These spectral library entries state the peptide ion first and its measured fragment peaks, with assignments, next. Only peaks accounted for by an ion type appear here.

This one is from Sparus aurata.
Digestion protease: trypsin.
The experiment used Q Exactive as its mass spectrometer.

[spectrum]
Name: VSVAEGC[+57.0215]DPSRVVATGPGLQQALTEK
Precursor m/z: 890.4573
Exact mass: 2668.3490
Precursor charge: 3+
     Ion m/z    Abundance   annotation
     187.108           54           b2
     258.144           59       y2-H2O
     268.166           99       b3-H2O
     286.175           39           b3
     300.155           20 VAE internal
     357.212           21           b4
     377.202           45           y3
     396.224           20 PGLQ internal
     490.286           33           y4
     542.805           33        y10++
     561.324           47           y5
     579.763           45        b11++
     629.296           21        b12++
     689.382           25           y6
     817.442           29           y7
     917.507           33    y18-H2O++
     926.515           71        y18++
     927.016          100   y18++ iso1
     987.546           28           y9
    1064.052           29        y20++
    1084.600           70          y10
    1092.557           75        y21++
    1141.620           79          y11
    1148.568           24    y22-NH3++
    1157.076           35        y22++
    1157.580           56   y22++ iso1
    1192.596           71        y23++
    1313.711           46          y13
Estimated probability: 99%

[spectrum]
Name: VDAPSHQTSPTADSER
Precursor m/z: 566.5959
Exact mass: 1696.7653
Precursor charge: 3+
     Ion m/z    Abundance   annotation
     169.097           35  AP internal
     171.113           15 PT-CO internal
     175.119           30           y1
     187.108           51           a2
     199.108            7  PT internal
     215.103          100           b2
     217.082            8  SE internal
     225.098            7  SH internal
     286.140           13           b3
     304.141           12 PSH-H2O internal
     322.151            7 PSH internal
     388.183           28         y7++
     391.193           47           y3
     393.187            9 APSH internal
     506.223           21           y4
     577.258           51           y5
     614.782           19        y11++
     638.293            9 PSHQTS internal
     658.301            8        y12++
     678.302           32           y6
     697.819           17        b14++
     698.318           18    y13-NH3++
     706.824           18        y13++
     707.323           23   y13++ iso1
     733.341            7    y14-H2O++
     733.838           13 y14-H2O++ iso1
     742.343           22        y14++
     742.846           28   y14++ iso1
     775.359           87           y7
     791.346           11    y15-NH3++
     799.854           30        y15++
     862.390           27           y8
     905.409           14       b9-H2O
     923.420            9           b9
     963.436           39           y9
    1073.487            9      y10-H2O
    1091.496           31          y10
    1315.595            9          y12
Estimated probability: 99%

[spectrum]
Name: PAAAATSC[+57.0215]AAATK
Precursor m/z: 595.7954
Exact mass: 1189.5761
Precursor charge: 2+
     Ion m/z    Abundance   annotation
      84.082            9   imm(K-NH3)
     115.087           10 AA-CO internal
     129.103            7       y1-H2O
     130.087            9       y1-NH3
     141.103           78           a2
     143.082            5  AA internal
     147.113           12           y1
     169.098          100           b2
     214.120            9 AAA internal
     240.135           82           b3
     248.162           10           y2
     283.178           13           a4
     311.156            4         y6++
     311.172           35           b4
     319.108            5 SC[+57.0215]A internal
     319.200            7           y3
     354.215            7           a5
     382.209           10           b5
     390.237           13           y4
     431.710            6     y9-H2O++
     461.274            5           y5
     621.304            4           y6
     708.338           18           y7
     809.385           31           y8
     862.411            4       y9-H2O
     880.423           34           y9
     951.461           21          y10
    1004.486            4      y11-H2O
    1022.497           26          y11
    1093.532           10          y12
Estimated probability: 99%